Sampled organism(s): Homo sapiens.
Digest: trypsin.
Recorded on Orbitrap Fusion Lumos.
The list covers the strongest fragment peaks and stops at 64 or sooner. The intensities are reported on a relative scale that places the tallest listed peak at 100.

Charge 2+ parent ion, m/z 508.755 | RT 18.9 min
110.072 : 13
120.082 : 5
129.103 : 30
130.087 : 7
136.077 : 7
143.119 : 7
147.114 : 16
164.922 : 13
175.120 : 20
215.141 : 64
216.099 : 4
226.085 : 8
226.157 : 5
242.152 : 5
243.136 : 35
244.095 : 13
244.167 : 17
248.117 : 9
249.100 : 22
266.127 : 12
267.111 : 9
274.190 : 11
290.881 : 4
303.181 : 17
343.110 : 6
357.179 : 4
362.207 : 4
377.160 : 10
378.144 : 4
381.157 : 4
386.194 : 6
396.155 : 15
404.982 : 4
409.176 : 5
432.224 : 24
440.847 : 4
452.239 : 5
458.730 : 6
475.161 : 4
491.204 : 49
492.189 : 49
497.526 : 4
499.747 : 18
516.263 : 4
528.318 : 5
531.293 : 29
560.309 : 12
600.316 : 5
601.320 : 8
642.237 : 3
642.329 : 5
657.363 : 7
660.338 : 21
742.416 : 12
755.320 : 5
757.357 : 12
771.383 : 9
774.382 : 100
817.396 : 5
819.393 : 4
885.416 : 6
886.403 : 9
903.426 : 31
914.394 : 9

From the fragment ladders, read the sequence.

Precursor m/z 508.755, charge 2+, neutral mass 1015.495 Da.

y series, C-terminal residue first, counted from water plus a proton (19.018):
y1 175.120: +156.102 = R
y2 303.181: +128.061 = Q
y3 432.224: +129.043 = E
y4 531.293: +99.069 = V
y5 660.338: +129.045 = E
y6 774.382: +114.044 = N
y7 903.426: +129.044 = E
From the end of the y ladder to the whole peptide (MH+): 113.08 = L/I

b series | from N-terminus | start H+ (1.007):
b2 243.136: +242.129 = a gap consistent with E + L/I, or K + N
b3 357.179: +114.043 = N

The match is LENEVEQR (calculated mass 1015.493 Da). The ladders do not distinguish L from I.

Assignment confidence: 99%
Matched peaks: 774.38 is y6, 215.14 is a2, 243.14 is b2, 903.43 is y7, 531.29 is y4, 432.22 is y3, 660.34 is y5, 175.12 is y1, 303.18 is y2, 244.10 is int. EN, 757.36 is y6-NH3, 886.40 is y7-NH3, 226.09 is int. EN-H2O, 885.42 is y7-H2O, 642.33 is y5-H2O, 357.18 is b3, 216.10 is int. EN-CO